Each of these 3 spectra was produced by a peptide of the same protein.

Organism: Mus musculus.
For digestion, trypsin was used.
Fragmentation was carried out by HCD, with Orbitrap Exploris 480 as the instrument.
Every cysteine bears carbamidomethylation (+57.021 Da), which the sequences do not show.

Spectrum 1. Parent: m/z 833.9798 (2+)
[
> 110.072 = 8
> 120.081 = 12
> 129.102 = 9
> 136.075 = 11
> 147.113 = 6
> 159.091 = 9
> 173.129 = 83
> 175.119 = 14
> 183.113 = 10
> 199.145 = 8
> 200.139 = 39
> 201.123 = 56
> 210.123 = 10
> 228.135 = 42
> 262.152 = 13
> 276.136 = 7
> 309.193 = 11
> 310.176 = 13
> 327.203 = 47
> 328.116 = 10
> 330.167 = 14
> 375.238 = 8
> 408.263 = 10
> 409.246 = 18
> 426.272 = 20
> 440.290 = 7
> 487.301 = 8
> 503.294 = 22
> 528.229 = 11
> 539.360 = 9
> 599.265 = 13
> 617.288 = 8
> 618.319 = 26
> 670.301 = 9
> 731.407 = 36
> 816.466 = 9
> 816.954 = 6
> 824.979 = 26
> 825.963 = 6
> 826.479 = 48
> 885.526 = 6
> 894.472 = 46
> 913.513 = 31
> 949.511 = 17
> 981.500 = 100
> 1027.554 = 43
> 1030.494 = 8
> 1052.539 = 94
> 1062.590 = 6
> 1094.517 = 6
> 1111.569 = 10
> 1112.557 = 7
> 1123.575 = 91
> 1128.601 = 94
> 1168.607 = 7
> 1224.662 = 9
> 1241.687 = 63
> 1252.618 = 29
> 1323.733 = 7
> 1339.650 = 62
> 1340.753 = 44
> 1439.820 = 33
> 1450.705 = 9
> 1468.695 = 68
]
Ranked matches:
1. QVVVLTNSPLEAQLR: 0.99
Assignments:
- y1, 175.119
- int. VV, 199.145
- a2, 200.139
- b2-H2O, 210.123
- b2, 228.135
- b3-H2O, 309.193
- b3-NH3, 310.176
- b3, 327.203
- b4-H2O, 408.263
- b4-NH3, 409.246
- b4, 426.272
- y4, 487.301
- b5, 539.360
- precursor-H2O 2+, 824.979
- y7, 826.479
- y8, 913.513
- y9, 1027.554
- y10-NH3, 1111.569
- y10, 1128.601
- y11-NH3, 1224.662
- y11, 1241.687
- y12-NH3, 1323.733
- y12, 1340.753
- y13, 1439.820

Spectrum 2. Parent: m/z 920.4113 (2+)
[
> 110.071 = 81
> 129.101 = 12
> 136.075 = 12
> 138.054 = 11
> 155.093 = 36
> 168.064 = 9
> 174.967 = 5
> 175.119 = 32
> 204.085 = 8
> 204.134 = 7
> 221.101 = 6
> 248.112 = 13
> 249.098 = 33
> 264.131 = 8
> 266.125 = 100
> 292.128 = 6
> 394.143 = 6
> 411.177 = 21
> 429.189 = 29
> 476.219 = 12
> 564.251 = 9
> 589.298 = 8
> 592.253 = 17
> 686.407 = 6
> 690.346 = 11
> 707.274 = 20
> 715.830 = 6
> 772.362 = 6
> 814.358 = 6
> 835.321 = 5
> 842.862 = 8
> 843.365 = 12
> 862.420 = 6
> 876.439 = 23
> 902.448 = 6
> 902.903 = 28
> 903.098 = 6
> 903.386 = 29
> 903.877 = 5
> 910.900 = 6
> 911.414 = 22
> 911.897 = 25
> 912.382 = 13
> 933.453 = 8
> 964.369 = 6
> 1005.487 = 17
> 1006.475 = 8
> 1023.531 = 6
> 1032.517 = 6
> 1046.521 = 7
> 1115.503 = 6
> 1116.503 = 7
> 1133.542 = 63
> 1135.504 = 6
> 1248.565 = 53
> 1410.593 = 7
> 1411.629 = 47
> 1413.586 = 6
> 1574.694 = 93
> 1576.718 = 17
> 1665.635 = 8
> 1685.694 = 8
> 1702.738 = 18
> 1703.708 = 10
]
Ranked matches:
1. HQYYN(deam)QEWTLWDR: 0.99
Assignments:
- immonium H, 110.071
- immonium Y, 136.075
- y1, 175.119
- b2-H2O, 248.112
- b2-NH3, 249.098
- b2, 266.125
- int. QY, 292.128
- b3-H2O, 411.177
- b3, 429.189
- y3, 476.219
- b4, 592.253
- y5, 690.346
- b5, 707.274
- y12-H2O 2+, 842.862
- y12-NH3 2+, 843.365
- y6, 876.439
- precursor-H2O 2+, 911.414
- precursor-NH3 2+, 911.897
- b7, 964.369
- y7, 1005.487
- y8-NH3, 1116.503
- y8, 1133.542
- y9, 1248.565
- y10, 1411.629
- y11, 1574.694
- y12, 1702.738

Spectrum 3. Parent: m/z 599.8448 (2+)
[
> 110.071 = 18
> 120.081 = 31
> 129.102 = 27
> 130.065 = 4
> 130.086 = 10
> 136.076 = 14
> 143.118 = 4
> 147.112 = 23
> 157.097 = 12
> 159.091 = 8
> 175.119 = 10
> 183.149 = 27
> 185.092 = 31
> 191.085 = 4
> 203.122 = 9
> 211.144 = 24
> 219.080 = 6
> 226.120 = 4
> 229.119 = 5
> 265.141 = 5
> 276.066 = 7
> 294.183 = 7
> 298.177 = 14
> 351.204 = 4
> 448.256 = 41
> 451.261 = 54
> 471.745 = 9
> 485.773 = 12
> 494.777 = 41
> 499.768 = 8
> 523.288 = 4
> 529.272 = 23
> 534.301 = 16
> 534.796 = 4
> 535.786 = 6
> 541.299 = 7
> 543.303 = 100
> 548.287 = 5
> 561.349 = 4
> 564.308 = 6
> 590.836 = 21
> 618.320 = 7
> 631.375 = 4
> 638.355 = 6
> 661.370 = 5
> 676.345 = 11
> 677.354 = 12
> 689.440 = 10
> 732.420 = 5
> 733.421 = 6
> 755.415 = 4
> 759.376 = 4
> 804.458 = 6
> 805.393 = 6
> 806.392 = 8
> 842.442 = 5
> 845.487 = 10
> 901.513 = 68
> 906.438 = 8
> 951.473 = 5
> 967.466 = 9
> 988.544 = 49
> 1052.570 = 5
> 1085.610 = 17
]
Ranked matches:
1. LPSPDKLPGFK: 0.99
Assignments:
- immonium F, 120.081
- y1-H2O, 129.102
- y1-NH3, 130.086
- y1, 147.112
- int. PS-CO, 157.097
- a2, 183.149
- int. PS, 185.092
- b2, 211.144
- y2, 294.183
- b3, 298.177
- y3, 351.204
- y4, 448.256
- y8 2+, 451.261
- y9-H2O 2+, 485.773
- y9 2+, 494.777
- y10-H2O 2+, 534.301
- y10-NH3 2+, 534.796
- y10 2+, 543.303
- y5, 561.349
- precursor-H2O 2+, 590.836
- b6, 638.355
- y6, 689.440
- b7-H2O, 733.421
- y7, 804.458
- y8, 901.513
- y9, 988.544
- b10, 1052.570
- y10, 1085.610

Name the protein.
Ubiquitin-like modifier-activating enzyme 1 (Uba1, Q02053).

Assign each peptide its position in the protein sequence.
QVVVLTNSPLEAQLR (160-174), LPSPDKLPGFK (833-843), HQYYNQEWTLWDR (945-957).

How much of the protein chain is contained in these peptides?
Coverage: 39 of 1058 residues, 4%.